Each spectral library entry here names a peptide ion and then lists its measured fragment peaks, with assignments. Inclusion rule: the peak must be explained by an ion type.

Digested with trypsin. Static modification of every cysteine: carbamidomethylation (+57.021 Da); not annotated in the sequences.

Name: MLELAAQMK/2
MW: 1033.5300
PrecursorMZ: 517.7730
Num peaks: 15
147.118 16 y1
217.141 100 a2
245.140 27 b2
278.160 22 y2
356.223 7 internal-LEL
374.179 18 b3
389.186 24 y3-17
406.208 11 y3
477.250 20 y4
548.277 11 y5
644.326 5 y6-17
661.360 16 y6
772.398 14 y7-18
790.414 22 y7
903.503 5 y8
Posterior probability: 0.99

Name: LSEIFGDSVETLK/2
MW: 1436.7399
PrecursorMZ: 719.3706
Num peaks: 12
173.137 18 a2
183.120 59 b2-18
312.160 100 b3-18
320.127 18 internal-FGD
330.174 31 b3
472.271 18 y4-18
490.306 22 y4
676.409 24 y6
791.408 13 y7
830.422 22 y8-18
848.430 55 y8
995.513 32 y9
Posterior probability: 0.99